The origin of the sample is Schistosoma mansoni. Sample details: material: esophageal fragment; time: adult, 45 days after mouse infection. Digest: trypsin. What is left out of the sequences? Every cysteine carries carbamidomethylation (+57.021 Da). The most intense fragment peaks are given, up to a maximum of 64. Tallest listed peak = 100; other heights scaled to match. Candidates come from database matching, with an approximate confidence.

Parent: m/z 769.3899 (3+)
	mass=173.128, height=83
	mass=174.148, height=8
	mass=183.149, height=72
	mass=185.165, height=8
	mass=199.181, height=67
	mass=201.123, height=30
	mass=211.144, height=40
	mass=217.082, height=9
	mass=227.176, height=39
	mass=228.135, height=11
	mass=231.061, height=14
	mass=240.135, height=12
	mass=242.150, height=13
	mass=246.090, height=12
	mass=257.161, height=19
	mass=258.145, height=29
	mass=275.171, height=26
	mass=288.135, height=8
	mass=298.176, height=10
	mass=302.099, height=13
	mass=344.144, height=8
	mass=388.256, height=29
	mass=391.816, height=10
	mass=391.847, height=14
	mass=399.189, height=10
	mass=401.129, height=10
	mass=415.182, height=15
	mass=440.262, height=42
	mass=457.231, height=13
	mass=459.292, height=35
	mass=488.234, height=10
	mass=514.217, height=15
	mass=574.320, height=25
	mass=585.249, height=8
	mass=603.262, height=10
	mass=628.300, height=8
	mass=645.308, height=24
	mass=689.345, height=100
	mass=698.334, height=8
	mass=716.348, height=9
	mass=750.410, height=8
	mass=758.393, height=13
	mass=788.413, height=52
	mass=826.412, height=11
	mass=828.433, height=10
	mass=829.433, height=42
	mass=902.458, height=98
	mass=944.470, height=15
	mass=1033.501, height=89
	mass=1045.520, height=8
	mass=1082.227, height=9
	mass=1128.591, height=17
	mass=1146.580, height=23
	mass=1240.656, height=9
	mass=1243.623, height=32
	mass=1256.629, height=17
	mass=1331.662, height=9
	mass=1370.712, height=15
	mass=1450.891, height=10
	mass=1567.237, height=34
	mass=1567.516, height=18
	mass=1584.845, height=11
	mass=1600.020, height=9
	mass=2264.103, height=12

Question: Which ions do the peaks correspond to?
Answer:
* 183.149 = int PI-CO
* 199.181 = a2
* 211.144 = int PI
* 227.176 = b2
* 231.061 = int DD
* 242.150 = int LQ
* 246.090 = int MN
* 257.161 = y2-H2O
* 258.145 = y2-NH3
* 275.171 = y2
* 298.176 = int SPI
* 302.099 = int DDA
* 344.144 = int LDD
* 388.256 = y3
* 415.182 = int DDAL
* 457.231 = b4
* 459.292 = y4
* 574.320 = y5
* 645.308 = b6
* 689.345 = y6
* 758.393 = b7
* 788.413 = y7
* 829.433 = b8
* 902.458 = y8
* 1033.501 = y9
* 1045.520 = b10-H2O
* 1146.580 = y10
* 1243.623 = y11

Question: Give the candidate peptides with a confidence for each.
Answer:
- ILDDSTLAFSPIMNVDDALQK 99%

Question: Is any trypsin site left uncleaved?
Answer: Zero.